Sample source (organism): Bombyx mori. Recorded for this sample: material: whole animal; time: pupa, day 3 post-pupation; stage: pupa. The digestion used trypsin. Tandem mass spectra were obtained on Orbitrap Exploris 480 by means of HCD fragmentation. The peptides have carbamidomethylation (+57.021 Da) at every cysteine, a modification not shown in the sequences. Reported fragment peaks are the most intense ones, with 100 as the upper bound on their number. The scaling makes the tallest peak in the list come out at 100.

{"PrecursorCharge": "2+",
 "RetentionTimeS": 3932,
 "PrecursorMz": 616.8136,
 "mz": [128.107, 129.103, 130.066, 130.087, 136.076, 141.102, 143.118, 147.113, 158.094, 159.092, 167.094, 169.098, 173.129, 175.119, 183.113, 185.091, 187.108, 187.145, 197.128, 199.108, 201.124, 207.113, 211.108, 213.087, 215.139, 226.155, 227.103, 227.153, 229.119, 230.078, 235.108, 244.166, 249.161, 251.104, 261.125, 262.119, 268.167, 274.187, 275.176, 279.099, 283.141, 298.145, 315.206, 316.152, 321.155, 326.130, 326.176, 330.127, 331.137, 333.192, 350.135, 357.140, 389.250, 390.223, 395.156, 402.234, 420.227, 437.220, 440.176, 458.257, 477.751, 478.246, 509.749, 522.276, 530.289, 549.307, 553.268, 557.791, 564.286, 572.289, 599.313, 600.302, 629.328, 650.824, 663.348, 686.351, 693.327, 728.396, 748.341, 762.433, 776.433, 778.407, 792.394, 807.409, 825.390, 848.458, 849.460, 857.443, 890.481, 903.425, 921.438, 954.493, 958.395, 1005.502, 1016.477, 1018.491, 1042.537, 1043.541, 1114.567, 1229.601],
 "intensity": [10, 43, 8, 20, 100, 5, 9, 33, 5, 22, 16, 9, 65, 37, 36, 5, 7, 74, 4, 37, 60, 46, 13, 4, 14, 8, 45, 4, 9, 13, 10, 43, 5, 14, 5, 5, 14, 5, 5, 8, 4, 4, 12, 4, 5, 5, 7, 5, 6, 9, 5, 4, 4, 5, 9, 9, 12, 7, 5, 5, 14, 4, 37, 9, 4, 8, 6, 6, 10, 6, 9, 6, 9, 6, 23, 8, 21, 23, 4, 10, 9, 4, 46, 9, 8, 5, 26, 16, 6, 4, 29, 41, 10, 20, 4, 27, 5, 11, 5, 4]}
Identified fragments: 175.119 y_1 | 564.286 y_4 | 693.327 y_5 | 792.394 y_6 | 921.438 y_7 | 1018.491 y_8 | 509.749 y_8^2 | 215.139 b_2 | 158.094 y_1-NH3 | 629.328 y_5-CH4SO | 728.396 y_6-CH4SO | 857.443 y_7-CH4SO | 903.425 y_7-H2O | 954.493 y_8-CH4SO | 477.751 y_8-CH4SO^2 | 197.128 b_2-H2O | 187.145 a_2
Best match: TIPEVEEM(+15.99)LR (99%)
Mods: oxidation on M8 | Monoisotopic mass: 1231.6118 Da | Backbone bonds with an ion: 6 of 9 | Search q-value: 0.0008 | Residues the ladder does not order: T1-I2, E7-L9